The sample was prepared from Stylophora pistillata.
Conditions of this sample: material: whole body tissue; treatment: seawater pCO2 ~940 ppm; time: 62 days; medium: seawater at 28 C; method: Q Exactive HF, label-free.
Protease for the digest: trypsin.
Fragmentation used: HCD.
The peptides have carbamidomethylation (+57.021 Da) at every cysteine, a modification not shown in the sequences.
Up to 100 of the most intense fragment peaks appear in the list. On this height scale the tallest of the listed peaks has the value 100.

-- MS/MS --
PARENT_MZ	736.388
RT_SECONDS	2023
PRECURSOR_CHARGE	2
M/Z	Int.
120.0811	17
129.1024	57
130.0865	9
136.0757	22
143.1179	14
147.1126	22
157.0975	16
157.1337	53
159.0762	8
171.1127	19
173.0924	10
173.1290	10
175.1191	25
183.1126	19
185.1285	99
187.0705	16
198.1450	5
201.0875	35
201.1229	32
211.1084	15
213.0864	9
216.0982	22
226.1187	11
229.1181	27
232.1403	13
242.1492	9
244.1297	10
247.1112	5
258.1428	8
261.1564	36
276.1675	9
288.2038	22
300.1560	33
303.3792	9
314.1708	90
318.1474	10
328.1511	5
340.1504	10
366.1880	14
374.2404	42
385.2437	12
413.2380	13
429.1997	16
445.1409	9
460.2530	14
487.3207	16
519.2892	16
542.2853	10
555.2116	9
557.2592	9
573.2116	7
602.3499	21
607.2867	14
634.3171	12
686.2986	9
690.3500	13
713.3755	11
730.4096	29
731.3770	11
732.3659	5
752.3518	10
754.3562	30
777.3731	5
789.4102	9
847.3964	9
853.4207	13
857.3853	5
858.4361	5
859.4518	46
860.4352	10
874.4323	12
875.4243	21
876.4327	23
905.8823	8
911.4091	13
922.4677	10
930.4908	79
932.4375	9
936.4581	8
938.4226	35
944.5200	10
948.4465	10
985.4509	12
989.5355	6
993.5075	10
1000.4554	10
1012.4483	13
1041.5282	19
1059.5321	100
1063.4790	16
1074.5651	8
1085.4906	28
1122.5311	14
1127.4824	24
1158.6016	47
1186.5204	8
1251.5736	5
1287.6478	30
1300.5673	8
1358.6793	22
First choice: IAEVEAEQDILNK
Certainty: very strong
Competing matches: none
Mods: none
Intensity explained: 55%
Bond coverage: 12 of 12
Species: Stylophora pistillata
Neutral mass: 1470.761 Da
Order taken from the database: none
Fragment ions:
mz,ion
147.1126,y1
261.1564,y2
374.2404,y3
487.3207,y4
602.3499,y5
730.4096,y6
859.4518,y7
930.4908,y8
1059.5321,y9
1158.6016,y10
1287.6478,y11
1358.6793,y12
185.1285,b2
314.1708,b3
413.2380,b4
542.2853,b5
985.4509,b9
129.1024,y1-H2O
130.0865,y1-NH3
244.1297,y2-NH3
713.3755,y6-NH3
1041.5282,y9-H2O
157.1337,a2
385.2437,a4
173.0924,internal AE-CO
201.0875,internal AE
201.1229,internal EV-CO
211.1084,internal EV-H2O
229.1181,internal EV
300.1560,internal AEV
429.1997,internal AEVE